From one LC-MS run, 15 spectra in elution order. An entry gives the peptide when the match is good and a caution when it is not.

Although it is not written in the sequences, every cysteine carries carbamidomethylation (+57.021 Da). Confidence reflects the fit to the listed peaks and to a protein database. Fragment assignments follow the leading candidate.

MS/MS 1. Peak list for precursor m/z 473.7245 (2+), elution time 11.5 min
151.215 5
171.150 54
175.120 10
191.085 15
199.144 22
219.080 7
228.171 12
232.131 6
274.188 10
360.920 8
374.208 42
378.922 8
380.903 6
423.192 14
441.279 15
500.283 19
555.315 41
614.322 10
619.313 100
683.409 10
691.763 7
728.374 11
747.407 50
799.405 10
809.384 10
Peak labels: {"175.120": "y1 +R", "274.188": "y2 +V", "500.283": "y4 +PE", "614.322": "y5 +N", "728.374": "y6 +N", "799.405": "y7 +A", "219.080": "b2 +M[Oxidation]A", "191.085": "a2"}
Sequence: M[Oxidation]ANNPEVR 99%
PTMs: oxidation on M1; Calculated monoisotopic mass: 945.4338 Da; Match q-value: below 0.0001; Source protein: Probable inorganic carbon transporter subunit DabA (dabA, O67026); Protein's organism: Aquifex aeolicus; Stretches of unproven order: P5-E6

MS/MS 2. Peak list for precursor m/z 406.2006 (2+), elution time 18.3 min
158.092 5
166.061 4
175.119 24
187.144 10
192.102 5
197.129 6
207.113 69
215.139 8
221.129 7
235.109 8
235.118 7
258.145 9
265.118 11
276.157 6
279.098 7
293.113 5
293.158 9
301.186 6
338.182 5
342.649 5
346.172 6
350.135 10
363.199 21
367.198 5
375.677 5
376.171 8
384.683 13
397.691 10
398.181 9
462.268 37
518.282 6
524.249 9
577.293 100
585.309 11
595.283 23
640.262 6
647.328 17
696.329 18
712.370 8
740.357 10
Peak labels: {"175.119": "y1 +R", "363.199": "y3 +ST", "462.268": "y4 +V", "577.293": "y5 +D", "740.357": "y6 +Y", "235.109": "b2 +AY", "350.135": "b3 +D", "158.092": "y1-NH3", "346.172": "y3-NH3", "207.113": "a2", "397.691": "precursor-NH3(2+)", "279.098": "internal YD"}
Sequence: AYDVSTR 99%
PTMs: none; Calculated monoisotopic mass: 810.3872 Da; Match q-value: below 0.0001; Source protein: Heterodisulfide reductase subunit B (hdrB, O66718); Protein's organism: Aquifex aeolicus; Stretches of unproven order: S5-T6

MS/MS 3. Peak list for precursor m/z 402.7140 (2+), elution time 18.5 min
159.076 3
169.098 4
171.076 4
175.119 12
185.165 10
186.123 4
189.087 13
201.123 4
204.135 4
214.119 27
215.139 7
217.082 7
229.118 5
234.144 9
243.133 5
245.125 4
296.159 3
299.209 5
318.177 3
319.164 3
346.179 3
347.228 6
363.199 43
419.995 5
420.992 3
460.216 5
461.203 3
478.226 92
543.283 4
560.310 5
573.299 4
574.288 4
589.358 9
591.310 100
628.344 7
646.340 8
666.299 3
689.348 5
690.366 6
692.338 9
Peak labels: {"175.119": "y1 +R", "363.199": "y3 +TS", "478.226": "y4 +D", "591.310": "y5 +I", "296.159": "y5(2+)", "214.119": "b3 +GGV", "543.283": "b6 +IDT", "245.125": "y2-NH3", "460.216": "y4-H2O", "461.203": "y4-NH3", "573.299": "y5-H2O", "574.288": "y5-NH3", "186.123": "a3", "171.076": "internal TS-H2O", "189.087": "internal TS", "201.123": "internal ID-CO", "217.082": "internal DT", "229.118": "internal ID"}
Sequence: GGVIDTSR 99%
PTMs: none; Calculated monoisotopic mass: 803.4137 Da; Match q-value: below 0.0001; Source protein: Enoyl-[acyl-carrier-protein] reductase [NADH] FabI (fabI, O67505); Protein's organism: Aquifex aeolicus; Stretches of unproven order: G1-V3

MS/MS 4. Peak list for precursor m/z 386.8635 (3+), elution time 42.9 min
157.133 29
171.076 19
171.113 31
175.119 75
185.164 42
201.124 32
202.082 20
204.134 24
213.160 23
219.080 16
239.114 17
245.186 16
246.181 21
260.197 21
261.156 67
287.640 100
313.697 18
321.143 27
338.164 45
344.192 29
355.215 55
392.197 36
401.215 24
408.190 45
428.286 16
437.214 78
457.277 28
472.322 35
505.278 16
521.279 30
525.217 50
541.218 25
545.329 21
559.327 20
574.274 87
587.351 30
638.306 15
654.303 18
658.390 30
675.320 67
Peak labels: {"204.134": "y2 +GK", "261.156": "y3 +G", "408.190": "y4 +M[Oxidation]", "521.279": "y5 +I", "525.217": "b6", "638.306": "b7 +I", "344.192": "y4-CH4SO", "457.277": "y5-CH4SO"}
Sequence: MGHAGAIIM[Oxidation]GGK 50%; or M[Oxidation]GHAGAIIMGGK 35%
The peaks do not settle the modification site.
Source protein: Succinate--CoA ligase [ADP-forming] subunit alpha (sucD, O67547); Protein's organism: Aquifex aeolicus

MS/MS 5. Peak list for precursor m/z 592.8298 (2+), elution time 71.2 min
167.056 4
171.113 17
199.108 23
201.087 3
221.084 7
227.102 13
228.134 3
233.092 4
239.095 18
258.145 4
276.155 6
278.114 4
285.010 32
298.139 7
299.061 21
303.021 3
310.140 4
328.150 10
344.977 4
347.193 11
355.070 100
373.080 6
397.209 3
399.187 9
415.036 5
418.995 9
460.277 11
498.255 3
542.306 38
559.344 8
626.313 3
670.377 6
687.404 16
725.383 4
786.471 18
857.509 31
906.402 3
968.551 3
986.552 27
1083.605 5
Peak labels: {"276.155": "y2 +EK", "347.193": "y3 +A", "460.277": "y4 +L", "559.344": "y5 +V", "687.404": "y6 +Q", "786.471": "y7 +V", "857.509": "y8 +A", "986.552": "y9 +E", "1083.605": "y10 +P", "542.306": "y10(2+)", "199.108": "b2 +TP", "328.150": "b3 +E", "399.187": "b4 +A", "498.255": "b5 +V", "626.313": "b6 +Q", "725.383": "b7 +V", "258.145": "y2-H2O", "670.377": "y6-NH3", "310.140": "b3-H2O", "171.113": "a2", "201.087": "internal EA", "227.102": "internal PE", "228.134": "internal VQ", "298.139": "internal PEA", "397.209": "internal PEAV"}
Sequence: TPEAVQVLAEK 99%
PTMs: none; Calculated monoisotopic mass: 1183.6449 Da; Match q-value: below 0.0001; Source protein: Uncharacterized protein aq_1873 (aq_1873, O67720); Protein's organism: Aquifex aeolicus; Stretches of unproven order: E10-K11

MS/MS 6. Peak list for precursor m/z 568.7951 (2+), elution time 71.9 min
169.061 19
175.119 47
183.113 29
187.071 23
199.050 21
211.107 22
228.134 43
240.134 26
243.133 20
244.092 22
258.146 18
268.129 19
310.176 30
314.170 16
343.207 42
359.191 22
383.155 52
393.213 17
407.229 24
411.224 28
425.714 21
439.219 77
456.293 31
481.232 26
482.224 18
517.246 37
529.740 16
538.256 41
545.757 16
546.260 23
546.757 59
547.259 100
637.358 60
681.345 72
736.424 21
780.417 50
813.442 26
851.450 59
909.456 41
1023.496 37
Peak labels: {"310.176": "y2 +YK", "439.219": "y3 +E", "681.345": "y5 +LE", "780.417": "y6 +V", "909.456": "y7 +E", "1023.496": "y8 +N", "228.134": "b2 +LN", "211.107": "b2-NH3"}
Sequence: LNEVLEEYK 98%
PTMs: none; Calculated monoisotopic mass: 1135.5761 Da; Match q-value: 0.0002; Source protein: Mce/MlaD domain-containing protein (aq_1533, O67491); Protein's organism: Aquifex aeolicus; Stretches of unproven order: L5-E6, Y8-K9

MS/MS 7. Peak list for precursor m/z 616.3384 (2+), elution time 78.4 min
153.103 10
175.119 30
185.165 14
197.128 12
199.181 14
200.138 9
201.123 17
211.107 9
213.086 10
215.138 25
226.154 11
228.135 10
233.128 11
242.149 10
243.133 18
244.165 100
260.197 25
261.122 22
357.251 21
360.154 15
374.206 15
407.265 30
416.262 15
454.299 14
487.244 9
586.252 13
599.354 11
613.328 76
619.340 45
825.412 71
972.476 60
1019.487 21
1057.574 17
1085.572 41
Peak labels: {"260.197": "y2 +LK", "407.265": "y3 +F", "619.340": "y5 +PD", "243.133": "b2 +EI", "613.328": "b5 +VRD", "825.412": "b7 +PD", "972.476": "b8 +F", "1085.572": "b9 +L", "215.138": "a2", "213.086": "internal DP", "360.154": "internal PDF"}
Sequence: EIVRDPDFLK 99%
PTMs: none; Calculated monoisotopic mass: 1230.6608 Da; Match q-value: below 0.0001; Source protein: Biotin carboxylase (accC2, O67449); Protein's organism: Aquifex aeolicus; Stretches of unproven order: E1-I2, V3-D5, P6-D7

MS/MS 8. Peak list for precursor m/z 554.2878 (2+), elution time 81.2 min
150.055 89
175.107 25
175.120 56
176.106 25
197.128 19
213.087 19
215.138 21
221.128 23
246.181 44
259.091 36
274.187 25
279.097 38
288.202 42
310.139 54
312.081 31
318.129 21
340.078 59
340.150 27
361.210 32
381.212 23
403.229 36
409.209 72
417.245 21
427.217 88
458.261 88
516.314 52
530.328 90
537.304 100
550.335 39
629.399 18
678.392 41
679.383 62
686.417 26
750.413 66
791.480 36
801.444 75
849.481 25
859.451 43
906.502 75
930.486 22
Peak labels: {"175.120": "y1 +R", "274.187": "y2 +V", "403.229": "y3 +E", "516.314": "y4 +I", "859.451": "y7 +DEV", "221.128": "a2"}
Sequence: FTDEVIEVR 90%; or EEVAYIIDR 5%
Another sequence also explains some of the peaks.
PTMs: none; Calculated monoisotopic mass: 1106.5608 Da; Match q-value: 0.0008; Source protein: Elongation factor 4 (lepA, O67618); Protein's organism: Aquifex aeolicus; Stretches of unproven order: F1-T2, D3-V5

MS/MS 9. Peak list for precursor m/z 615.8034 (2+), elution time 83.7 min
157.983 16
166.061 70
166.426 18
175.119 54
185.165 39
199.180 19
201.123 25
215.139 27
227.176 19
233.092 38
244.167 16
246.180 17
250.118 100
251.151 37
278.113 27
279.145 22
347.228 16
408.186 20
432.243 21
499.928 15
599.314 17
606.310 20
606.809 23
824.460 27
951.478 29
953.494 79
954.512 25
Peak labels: {"347.228": "y3 +SLK", "824.460": "y7", "953.494": "y8 +E", "278.113": "b2 +NY", "250.118": "a2", "606.809": "precursor-H2O(2+)"}
Sequence: NYENYSISLK 90%
PTMs: none; Calculated monoisotopic mass: 1229.5928 Da; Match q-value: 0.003; Source protein: Outer membrane efflux protein (aq_1059, O67158); Protein's organism: Aquifex aeolicus; Stretches of unproven order: N1-Y2, N4-I7, S8-K10

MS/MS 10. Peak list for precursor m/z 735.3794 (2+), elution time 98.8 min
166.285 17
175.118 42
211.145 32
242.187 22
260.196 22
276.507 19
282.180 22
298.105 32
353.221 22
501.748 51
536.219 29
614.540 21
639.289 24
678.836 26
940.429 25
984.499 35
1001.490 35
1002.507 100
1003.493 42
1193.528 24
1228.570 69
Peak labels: {"260.196": "y2 +IK", "984.499": "y8", "1228.570": "y10 +DE", "678.836": "y11(2+) +K", "242.187": "b2 +LK", "1193.528": "b10-NH3"}
Sequence: LKDEGYFIDEIK 90%
PTMs: none; Calculated monoisotopic mass: 1468.7450 Da; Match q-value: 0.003; Source protein: Beta lactamase (cphA2, O67103); Protein's organism: Aquifex aeolicus; Stretches of unproven order: D3-E4, G5-E10, I11-K12

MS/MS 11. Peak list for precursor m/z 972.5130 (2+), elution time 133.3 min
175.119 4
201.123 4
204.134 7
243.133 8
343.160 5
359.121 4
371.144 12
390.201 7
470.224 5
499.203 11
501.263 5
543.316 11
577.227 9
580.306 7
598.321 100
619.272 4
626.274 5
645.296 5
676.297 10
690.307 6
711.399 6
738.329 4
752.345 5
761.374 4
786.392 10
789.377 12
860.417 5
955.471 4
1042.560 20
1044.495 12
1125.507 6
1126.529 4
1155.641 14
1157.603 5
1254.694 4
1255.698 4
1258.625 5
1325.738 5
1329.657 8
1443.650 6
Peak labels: {"501.263": "y4", "598.321": "y5 +P", "711.399": "y6 +I", "1042.560": "y9 +APY", "1155.641": "y10 +I", "1254.694": "y11 +V", "1325.738": "y12 +A", "343.160": "b4", "619.272": "b6 +EF", "690.307": "b7 +A", "789.377": "b8 +V", "580.306": "y5-H2O", "955.471": "b10-H2O", "359.121": "internal GGDE", "1255.698": "y11 isotope"}
Sequence: IGGDEFAVIAPYIPPQEK 90%
PTMs: none; Calculated monoisotopic mass: 1943.0040 Da; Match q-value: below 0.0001; Source protein: Uncharacterized protein aq_2027 (aq_2027, O67821); Protein's organism: Aquifex aeolicus; Stretches of unproven order: I1-D4, E5-F6, A10-Y12, P15-K18

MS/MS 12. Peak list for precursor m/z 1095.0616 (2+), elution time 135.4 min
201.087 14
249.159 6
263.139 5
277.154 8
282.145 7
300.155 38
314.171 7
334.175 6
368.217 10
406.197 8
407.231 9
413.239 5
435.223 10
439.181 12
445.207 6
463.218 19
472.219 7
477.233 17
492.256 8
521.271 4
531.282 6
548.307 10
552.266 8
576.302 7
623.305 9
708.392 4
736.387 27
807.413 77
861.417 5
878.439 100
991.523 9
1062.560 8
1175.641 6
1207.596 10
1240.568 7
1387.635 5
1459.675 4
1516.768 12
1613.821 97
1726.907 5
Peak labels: {"407.231": "y3 +PYK", "521.271": "y4 +N", "878.439": "y7 +PPY", "991.523": "y8 +L", "1062.560": "y9 +A", "1175.641": "y10 +I", "1516.768": "y13 +PED", "1613.821": "y14 +P", "807.413": "y14(2+)", "1726.907": "y15 +L", "201.087": "b2 +EA", "300.155": "b3 +V", "463.218": "b4 +Y", "576.302": "b5 +L", "861.417": "y7-NH3", "282.145": "b3-H2O", "445.207": "b4-H2O", "435.223": "a4", "548.307": "a5", "249.159": "internal YL-CO", "263.139": "internal VY", "277.154": "internal YL", "334.175": "internal AVY", "413.239": "internal DIAL", "439.181": "internal PPED", "472.219": "internal PPYN", "552.266": "internal PPEDI", "623.305": "internal PPEDIA"}
Sequence: EAVYLPPEDIALPPYNPYK 99%
PTMs: none; Calculated monoisotopic mass: 2188.1092 Da; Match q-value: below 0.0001; Source protein: Ferredoxin oxidoreductase alpha subunit (forA1, O67254); Protein's organism: Aquifex aeolicus; Stretches of unproven order: E1-A2, P7-D9, P13-Y15, P17-K19

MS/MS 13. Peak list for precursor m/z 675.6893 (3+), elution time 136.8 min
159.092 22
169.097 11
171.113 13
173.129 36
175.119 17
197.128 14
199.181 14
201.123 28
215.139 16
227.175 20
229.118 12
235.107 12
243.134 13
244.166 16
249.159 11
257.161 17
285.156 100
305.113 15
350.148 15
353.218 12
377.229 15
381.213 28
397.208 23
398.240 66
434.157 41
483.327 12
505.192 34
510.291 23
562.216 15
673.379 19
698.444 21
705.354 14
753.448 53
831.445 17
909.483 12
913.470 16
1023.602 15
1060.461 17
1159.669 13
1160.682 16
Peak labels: {"244.166": "y2 +PK", "753.448": "y7", "377.229": "y7(2+)", "1060.461": "b10", "159.092": "immonium W"}
Sequence: WETESGAGLEIVPGIEIPK 60%

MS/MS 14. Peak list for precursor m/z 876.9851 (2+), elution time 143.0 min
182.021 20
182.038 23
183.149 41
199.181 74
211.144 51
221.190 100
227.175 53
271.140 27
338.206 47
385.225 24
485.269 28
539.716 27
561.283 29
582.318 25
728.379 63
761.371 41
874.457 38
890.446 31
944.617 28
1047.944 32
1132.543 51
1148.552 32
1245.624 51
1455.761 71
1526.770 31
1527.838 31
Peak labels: {"561.283": "y5", "761.371": "y7 +AE", "874.457": "y8 +I", "1132.543": "y10 +EE", "1245.624": "y11 +I", "1455.761": "y13 +PI", "728.379": "y13(2+)", "1526.770": "y14 +A", "227.175": "b2 +II", "199.181": "a2", "183.149": "internal PI-CO", "211.144": "internal PI", "582.318": "internal PIIEE"}
Sequence: IIAPIIEEIAEELGDK 90%
PTMs: none; Calculated monoisotopic mass: 1751.9557 Da; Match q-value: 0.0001; Source protein: Thioredoxin (trxA1, O67747); Protein's organism: Aquifex aeolicus; Stretches of unproven order: P4-I5, A10-E11, E12-K16

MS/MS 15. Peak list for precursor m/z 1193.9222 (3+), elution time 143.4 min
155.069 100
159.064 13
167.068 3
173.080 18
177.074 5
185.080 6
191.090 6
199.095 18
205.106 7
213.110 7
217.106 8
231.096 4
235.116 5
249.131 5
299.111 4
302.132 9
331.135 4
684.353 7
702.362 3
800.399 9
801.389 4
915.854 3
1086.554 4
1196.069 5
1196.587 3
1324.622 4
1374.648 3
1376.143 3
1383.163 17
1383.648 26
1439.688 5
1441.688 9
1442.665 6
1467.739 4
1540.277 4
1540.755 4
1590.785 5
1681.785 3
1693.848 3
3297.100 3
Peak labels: {"800.399": "y6", "1441.688": "y12", "1383.163": "y23(2+)", "1439.688": "y24(2+) +L", "231.096": "b2 +TE", "302.132": "b3 +A", "702.362": "b7", "1374.648": "y23-NH3(2+)", "684.353": "b7-H2O"}
Sequence: TEAVTSLLPYDLGWENVHIGPSDWVPWLNDR 60%

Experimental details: Sample: Aquifex aeolicus. The sample: strain: VF5; material: cells; medium: SME mineral medium with thiosulfate under H2/CO2; time: late exponential phase; extract: total protein extract (5% SDS), S-Trap digestion. The proteins were cleaved with trypsin. Peptides were fragmented with HCD and the spectra were recorded on Q Exactive.